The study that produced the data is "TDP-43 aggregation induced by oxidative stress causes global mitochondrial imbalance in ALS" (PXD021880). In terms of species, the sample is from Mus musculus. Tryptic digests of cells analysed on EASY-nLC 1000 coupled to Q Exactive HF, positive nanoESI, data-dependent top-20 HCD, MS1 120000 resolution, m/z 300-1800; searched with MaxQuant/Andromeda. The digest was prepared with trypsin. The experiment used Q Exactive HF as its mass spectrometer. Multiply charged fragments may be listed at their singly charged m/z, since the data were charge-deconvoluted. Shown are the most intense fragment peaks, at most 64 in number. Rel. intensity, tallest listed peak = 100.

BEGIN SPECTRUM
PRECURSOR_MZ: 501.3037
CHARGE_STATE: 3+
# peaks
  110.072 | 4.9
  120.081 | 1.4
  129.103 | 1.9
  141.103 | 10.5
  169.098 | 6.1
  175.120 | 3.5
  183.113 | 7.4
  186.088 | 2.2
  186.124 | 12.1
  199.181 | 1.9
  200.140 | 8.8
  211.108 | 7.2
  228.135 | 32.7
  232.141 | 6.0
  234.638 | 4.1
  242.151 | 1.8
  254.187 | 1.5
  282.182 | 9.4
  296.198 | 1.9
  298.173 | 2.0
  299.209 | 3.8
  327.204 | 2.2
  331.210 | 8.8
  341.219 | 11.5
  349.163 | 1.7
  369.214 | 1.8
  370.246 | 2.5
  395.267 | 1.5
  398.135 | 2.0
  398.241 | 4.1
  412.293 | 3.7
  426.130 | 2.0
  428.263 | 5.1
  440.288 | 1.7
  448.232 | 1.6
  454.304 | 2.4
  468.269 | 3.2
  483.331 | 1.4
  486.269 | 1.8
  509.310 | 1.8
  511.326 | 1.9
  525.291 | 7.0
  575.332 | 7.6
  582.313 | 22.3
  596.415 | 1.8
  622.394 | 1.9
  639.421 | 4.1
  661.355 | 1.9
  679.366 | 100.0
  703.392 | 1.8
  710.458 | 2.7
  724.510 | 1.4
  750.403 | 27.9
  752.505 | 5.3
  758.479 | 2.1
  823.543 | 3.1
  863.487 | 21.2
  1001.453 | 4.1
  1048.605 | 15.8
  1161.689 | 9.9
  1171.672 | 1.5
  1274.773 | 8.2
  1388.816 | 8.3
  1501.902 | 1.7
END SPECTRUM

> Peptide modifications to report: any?
Yes, record carbamidomethylation on K5.

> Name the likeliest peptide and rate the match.
LNILK[Carbamidomethyl]LAPGGHVGR
Confidence: 0.90

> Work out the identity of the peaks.
175.120 = y1, 232.141 = y2, 331.210 = y3, 468.269 = y4, 234.638 = y4^2, 525.291 = y5, 582.313 = y6, 679.366 = y7, 750.403 = y8, 863.487 = y9, 1048.605 = y10, 1161.689 = y11, 1274.773 = y12, 1388.816 = y13, 228.135 = b2, 341.219 = b3, 454.304 = b4, 639.421 = b5, 752.505 = b6, 823.543 = b7, 211.108 = b2-NH3, 622.394 = b5-NH3, 509.310 = b10-NH3^2, 200.140 = a2, 724.510 = a6, 1501.902 = p, 141.103 = AP-CO internal, 169.098 = AP internal, 282.182 = LAP internal, 299.209 = LK[Carbamidomethyl] internal, 349.163 = PGGH internal, 370.246 = K[Carbamidomethyl]LA internal, 412.293 = ILK[Carbamidomethyl] internal, 448.232 = PGGHV internal, 483.331 = LK[Carbamidomethyl]LA internal, 110.072 = imm(H)